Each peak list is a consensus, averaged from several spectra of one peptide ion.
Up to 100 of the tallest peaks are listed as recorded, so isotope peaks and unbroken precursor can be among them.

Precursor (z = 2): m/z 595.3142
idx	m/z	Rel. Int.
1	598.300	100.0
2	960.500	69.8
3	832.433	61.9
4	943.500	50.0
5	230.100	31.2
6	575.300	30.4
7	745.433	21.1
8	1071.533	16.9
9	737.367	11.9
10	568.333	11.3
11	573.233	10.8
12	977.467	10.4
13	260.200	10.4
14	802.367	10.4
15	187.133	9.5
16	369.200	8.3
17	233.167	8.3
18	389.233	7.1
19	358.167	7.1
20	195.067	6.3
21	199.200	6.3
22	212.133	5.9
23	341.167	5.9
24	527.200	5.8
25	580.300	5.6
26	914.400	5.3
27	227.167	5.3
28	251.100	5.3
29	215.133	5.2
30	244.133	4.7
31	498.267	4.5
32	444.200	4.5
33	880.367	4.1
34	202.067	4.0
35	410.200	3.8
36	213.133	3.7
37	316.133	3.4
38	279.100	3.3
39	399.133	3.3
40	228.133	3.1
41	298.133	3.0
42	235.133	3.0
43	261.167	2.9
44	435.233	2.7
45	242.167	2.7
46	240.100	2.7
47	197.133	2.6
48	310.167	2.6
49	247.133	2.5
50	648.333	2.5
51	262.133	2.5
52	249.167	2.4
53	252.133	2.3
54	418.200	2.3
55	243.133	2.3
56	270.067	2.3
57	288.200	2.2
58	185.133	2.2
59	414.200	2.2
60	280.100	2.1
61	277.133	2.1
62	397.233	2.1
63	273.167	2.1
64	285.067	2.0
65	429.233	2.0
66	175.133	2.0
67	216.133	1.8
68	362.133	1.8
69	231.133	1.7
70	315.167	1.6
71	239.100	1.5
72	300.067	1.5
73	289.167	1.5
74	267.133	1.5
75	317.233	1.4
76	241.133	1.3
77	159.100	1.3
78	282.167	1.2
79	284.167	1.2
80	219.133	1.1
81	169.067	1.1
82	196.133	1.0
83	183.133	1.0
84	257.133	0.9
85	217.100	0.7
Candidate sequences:
1. TQQSGLWELK	99%
PTMs: none | Formula: C53H84N14O17 | Matched intensity: 57% | Backbone bonds with an ion: 6 of 9
Assigned peaks:
215.13  internal EL-CO
216.13  internal EL-CO M+1
243.13  internal EL
260.20  y2
358.17  b3
389.23  y3
575.30  y4
598.30  b6-NH3
745.43  y6
832.43  y7
943.50  y8-NH3
960.50  y8
1071.53  y9-NH3

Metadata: Species: Rattus norvegicus. Fragmentation was carried out by CID.